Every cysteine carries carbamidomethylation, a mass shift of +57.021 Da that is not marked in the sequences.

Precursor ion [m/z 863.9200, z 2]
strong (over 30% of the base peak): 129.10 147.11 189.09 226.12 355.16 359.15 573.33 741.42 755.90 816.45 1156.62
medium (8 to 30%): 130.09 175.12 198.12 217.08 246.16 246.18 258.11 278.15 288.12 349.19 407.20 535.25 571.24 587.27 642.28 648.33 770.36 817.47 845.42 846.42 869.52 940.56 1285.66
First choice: SEPQESEAKPAPTEVK
Probability correct: 0.90
PTMs: none
Cleavages seen: 9 of 15
Taxon: Rattus norvegicus
Neutral mass: 1725.825 Da
Stretches of unproven order: S1-E2, P3-Q4, S6-E7, P10-A11, P12-E14
Fragment assignments: 129.10 y1-18; 130.09 y1-17; 147.11 y1; 189.09 a2; 198.12 PQ-28 internal; 217.08 b2; 226.12 PQ internal; 246.18 y2; 258.11 QE internal; 571.24 b5; 573.33 y5; 642.28 PQESEA internal; 741.42 y7; 755.90 y14(2+); 869.52 y8; 940.56 y9; 1156.62 y11; 1285.66 y12

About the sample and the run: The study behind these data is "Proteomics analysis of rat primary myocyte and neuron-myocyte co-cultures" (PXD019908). Species: Rattus norvegicus. The sample: material: neonatal cardiomyocyte and sympathetic neuron co-culture cells; treatment: co-culture with sympathetic stellate neurons. For digestion, trypsin was used. MS instrument: Q Exactive.